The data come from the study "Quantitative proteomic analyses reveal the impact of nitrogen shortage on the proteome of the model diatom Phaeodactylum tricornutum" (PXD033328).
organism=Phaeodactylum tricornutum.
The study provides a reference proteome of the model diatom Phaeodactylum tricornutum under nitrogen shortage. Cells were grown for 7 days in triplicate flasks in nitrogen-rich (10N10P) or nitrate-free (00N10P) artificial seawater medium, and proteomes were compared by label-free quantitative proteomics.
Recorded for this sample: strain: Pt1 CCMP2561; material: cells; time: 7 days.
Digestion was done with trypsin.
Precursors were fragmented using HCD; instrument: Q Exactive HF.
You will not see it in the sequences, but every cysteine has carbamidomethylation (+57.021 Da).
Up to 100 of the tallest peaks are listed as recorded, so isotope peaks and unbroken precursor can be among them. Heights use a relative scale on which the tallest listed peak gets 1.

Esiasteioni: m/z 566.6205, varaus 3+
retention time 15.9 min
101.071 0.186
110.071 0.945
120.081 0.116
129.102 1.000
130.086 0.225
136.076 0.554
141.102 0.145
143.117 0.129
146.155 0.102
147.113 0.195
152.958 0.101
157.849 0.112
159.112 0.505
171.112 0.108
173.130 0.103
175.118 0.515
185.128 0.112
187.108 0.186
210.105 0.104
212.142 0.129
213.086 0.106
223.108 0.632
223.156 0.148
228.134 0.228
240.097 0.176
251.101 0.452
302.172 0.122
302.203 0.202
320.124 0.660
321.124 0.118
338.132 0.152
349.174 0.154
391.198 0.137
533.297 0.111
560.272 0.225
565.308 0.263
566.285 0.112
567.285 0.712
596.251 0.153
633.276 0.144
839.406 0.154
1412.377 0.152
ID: (pyro)-QQQQHLLAAHEQQR (highly likely)
Precursor error: +0.2 ppm | Share of listed intensity explained: 24% | Bond coverage: 6 of 13 | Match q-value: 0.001 | Protein's organism: Phaeodactylum tricornutum | Residues the ladder does not order: Q1-Q2, Q3-H5, E11-Q13
Peak assignments:
- 101.071: imm. Q
- 110.071: imm. H
- 175.118: y1+
- 240.097: b2+
- 349.174: y5++
- 533.297: y9++
- 560.272: y4+
- 633.276: b5+
- 839.406: y7+